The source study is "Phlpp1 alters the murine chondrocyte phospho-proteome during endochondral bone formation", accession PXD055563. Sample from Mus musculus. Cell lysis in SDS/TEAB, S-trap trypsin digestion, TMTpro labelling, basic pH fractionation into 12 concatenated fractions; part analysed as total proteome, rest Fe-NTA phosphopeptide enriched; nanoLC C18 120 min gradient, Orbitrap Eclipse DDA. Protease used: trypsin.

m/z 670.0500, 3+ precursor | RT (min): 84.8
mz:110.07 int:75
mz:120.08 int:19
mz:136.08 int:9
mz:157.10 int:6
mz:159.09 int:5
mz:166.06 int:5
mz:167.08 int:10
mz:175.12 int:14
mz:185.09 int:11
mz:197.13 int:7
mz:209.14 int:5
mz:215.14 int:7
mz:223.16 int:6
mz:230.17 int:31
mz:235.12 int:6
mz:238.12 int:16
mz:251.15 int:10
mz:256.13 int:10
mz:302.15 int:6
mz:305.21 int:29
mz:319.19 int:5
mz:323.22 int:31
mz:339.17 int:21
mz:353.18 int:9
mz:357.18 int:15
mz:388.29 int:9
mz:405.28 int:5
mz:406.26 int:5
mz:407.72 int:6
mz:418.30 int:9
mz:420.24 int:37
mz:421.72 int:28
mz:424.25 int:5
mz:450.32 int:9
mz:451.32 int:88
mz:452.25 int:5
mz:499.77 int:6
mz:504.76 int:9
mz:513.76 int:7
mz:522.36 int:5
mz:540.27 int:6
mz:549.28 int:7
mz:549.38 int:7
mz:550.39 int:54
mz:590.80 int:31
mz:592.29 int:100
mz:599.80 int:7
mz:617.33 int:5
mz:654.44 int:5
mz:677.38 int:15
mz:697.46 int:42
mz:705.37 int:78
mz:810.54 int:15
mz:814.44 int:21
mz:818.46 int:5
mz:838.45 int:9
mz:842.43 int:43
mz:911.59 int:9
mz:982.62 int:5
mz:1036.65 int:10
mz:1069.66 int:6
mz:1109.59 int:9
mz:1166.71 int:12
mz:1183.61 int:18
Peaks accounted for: 451.32 = y1; 550.39 = y2; 697.46 = y3; 810.54 = y4; 911.59 = y5; 982.62 = y6; 1069.66 = y7; 1166.71 = y8; 420.24 = b1; 592.29 = b3; 705.37 = b4; 842.43 = b5; 421.72 = b5 2+; 513.76 = b7 2+; 549.28 = b8 2+; 599.80 = b9 2+; 504.76 = b7-H2O 2+; 540.27 = b8-H2O 2+; 590.80 = b9-H2O 2+; 677.38 = a4; 814.44 = a5; 157.10 = int(PS-CO); 167.08 = int(PS-H2O); 185.09 = int(PS); 197.13 = int(TL-H2O); 215.14 = int(TL); 223.16 = int(LH-CO); 235.12 = int(HP); 238.12 = int(PSA-H2O); 251.15 = int(LH); 256.13 = int(PSA); 357.18 = int(PSAT); 617.33 = int(PSATLF); 110.07 = immonium H; 120.08 = immonium F; 305.21 = intact tag
First choice: (+304.21)-N(+0.98)GDLHPSATLFVK(+304.21) (very strong, 99%)
Modified residues: a TMTpro tag on the N-terminus, deamidation on N1 and a TMTpro tag on K13 | Explained intensity: 76% | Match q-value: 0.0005 | Protein match: 1-phosphatidylinositol 4,5-bisphosphate phosphodiesterase delta-1 (Plcd1, Q8R3B1) | Organism: Mus musculus | Order not fixed by the main ion series: G2-D3